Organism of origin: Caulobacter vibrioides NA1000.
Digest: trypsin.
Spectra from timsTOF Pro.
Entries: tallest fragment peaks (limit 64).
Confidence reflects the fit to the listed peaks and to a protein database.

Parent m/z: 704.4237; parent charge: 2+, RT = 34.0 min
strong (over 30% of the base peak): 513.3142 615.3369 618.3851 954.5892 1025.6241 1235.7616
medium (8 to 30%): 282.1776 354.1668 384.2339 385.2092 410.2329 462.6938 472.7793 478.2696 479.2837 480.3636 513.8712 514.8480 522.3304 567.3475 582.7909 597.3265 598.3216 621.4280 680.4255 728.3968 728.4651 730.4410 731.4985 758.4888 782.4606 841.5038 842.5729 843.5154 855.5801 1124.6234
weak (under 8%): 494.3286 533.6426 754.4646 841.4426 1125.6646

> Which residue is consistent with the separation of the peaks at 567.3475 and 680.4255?
The gap comes to 113.0780. The residue that fits is leucine or isoleucine (L/I), residue mass 113.0841.

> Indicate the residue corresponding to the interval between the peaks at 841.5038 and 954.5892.
The distance between the peaks is 113.0854, which fits the residue mass of leucine or isoleucine (L/I), 113.0841.

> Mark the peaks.
478.2696 y4, 513.3142 y9++, 567.3475 b6, 615.3369 y5, 618.3851 y11++, 680.4255 b7, 841.5038 y7, 954.5892 y8, 1025.6241 y9, 1235.7616 y11

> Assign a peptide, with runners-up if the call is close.
TAPIALILHPHPK, probability 99%

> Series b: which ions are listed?
b6 and b7.

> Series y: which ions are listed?
y4, y5, y7, y8, y9 and y11.

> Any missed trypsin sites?
It has none.